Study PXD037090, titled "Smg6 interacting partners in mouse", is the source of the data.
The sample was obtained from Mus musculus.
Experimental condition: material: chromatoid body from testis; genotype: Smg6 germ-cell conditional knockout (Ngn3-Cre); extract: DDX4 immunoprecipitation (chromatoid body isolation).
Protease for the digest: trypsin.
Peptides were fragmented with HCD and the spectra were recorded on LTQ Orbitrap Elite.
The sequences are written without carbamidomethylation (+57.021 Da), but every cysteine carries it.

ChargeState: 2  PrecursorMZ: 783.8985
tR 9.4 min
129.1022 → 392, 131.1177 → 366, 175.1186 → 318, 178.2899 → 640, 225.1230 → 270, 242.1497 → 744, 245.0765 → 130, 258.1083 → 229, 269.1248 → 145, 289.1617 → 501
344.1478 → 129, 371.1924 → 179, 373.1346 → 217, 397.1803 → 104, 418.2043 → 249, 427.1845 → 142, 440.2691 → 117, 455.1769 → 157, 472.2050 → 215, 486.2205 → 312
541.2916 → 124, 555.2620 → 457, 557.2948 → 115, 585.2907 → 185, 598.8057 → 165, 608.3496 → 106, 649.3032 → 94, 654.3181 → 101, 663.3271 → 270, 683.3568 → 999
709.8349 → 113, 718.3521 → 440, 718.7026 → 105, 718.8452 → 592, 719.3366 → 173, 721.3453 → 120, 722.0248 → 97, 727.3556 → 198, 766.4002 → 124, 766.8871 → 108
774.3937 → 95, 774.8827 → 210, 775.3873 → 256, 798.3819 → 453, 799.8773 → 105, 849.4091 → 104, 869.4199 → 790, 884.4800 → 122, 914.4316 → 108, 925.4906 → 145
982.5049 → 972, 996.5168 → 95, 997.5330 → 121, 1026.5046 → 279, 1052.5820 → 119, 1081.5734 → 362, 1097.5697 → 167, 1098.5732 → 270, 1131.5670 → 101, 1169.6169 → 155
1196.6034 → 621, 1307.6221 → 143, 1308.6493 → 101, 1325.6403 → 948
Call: IQEDVLADKHENR (99%)
Calculated mass: 1565.7798 Da
Explained intensity: 70%
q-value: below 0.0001
Source protein: UDP-glucose:glycoprotein glucosyltransferase 1 (Uggt2, E9Q4X2)
Position in protein: 1183-1195
Taxon: Mus musculus
Observed mass: 1565.782 Da
Peak assignments: y1 = 175.1186, b2-NH3 = 225.1230, b2 = 242.1497, internal-ED = 245.0765, internal-QE = 258.1083, y2 = 289.1617, internal-EDV = 344.1478, b3 = 371.1924, internal-QED = 373.1346, y3 = 418.2043, internal-QEDV = 472.2050, b4 = 486.2205, y9++ = 541.2916, y4 = 555.2620, a5 = 557.2948, b5 = 585.2907, y10++ = 598.8057, y11-H2O++ = 654.3181, y11++ = 663.3271, y5 = 683.3568, y12-H2O++ = 718.3521, y12-NH3++ = 718.8452, y12++ = 727.3556, prec-H2O++ = 774.8827, prec-NH3++ = 775.3873, y6 = 798.3819, y7 = 869.4199, y8 = 982.5049, y9 = 1081.5734, b10-H2O = 1131.5670, y10 = 1196.6034, y11-H2O = 1307.6221, y11 = 1325.6403